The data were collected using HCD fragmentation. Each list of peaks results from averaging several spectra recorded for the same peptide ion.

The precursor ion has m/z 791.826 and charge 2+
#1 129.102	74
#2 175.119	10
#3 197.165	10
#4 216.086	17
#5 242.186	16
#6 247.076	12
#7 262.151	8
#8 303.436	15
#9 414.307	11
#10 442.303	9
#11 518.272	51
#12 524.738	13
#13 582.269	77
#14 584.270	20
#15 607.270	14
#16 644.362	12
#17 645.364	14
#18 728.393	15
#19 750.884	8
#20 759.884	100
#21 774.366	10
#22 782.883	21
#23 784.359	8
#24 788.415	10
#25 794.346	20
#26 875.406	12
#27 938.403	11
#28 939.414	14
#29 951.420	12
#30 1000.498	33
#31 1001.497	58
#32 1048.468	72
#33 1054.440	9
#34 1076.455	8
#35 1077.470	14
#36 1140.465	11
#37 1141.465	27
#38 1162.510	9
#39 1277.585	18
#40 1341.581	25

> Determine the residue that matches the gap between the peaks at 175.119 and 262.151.
A residue mass of 87.032, that of serine (S), matches the observed gap of 87.032.

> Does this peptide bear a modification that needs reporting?
The answer is no.

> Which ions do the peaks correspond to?
y1 = 175.119, y2 = 262.151, y5 = 607.270, y8 = 951.420, y9 = 1048.468, y9^2 = 524.738, y10 = 1162.510, b2 = 247.076

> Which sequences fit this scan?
{"MDSSNPGTWTDESR": 0.99}

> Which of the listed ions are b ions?
b2.

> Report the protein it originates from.
Protease 7 (ompT, P09169), residues 107 to 120.

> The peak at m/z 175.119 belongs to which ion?
Peak m/z 175.119 -> y1: the last residue (R), charge 1+.

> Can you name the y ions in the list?
y1, y2, y5, y8, y9 and y10.